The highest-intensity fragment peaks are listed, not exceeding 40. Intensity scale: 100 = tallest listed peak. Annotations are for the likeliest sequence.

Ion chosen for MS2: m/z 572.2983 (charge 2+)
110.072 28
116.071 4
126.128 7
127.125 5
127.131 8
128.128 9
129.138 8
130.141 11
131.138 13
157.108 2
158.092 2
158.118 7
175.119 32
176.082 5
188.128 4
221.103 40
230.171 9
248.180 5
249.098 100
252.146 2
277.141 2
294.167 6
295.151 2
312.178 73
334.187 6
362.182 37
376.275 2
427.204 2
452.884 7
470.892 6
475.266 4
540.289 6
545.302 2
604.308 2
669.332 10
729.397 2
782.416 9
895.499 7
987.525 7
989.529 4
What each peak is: y1 (175.119); y2 (312.178); y3 (427.204); y4 (540.289); y5 (669.332); y6 (782.416); y7 (895.499); b2 (249.098); b3 (362.182); b4 (475.266); b5 (604.308); y1-18 (157.108); y1-17 (158.092); y2-18 (294.167); y2-17 (295.151); a2 (221.103); a3 (334.187); imm(H) (110.072)
First choice: [Gln->pyro-Glu]-QHLLEIDHR
How sure: firm
Precursor error: -1.1 ppm | Explained intensity: 74% | Measured neutral mass: 1142.582 Da | Order taken from the database: Q1-H2

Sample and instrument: The sample analysed here came from Homo sapiens. Conditions of this sample: strain: U1810; material: lung cancer cell line cells; time: 32 h after transfection; method: TMT-10plex, HiRIEF, Q Exactive. The proteins underwent trypsin digestion. Acquired with HCD fragmentation.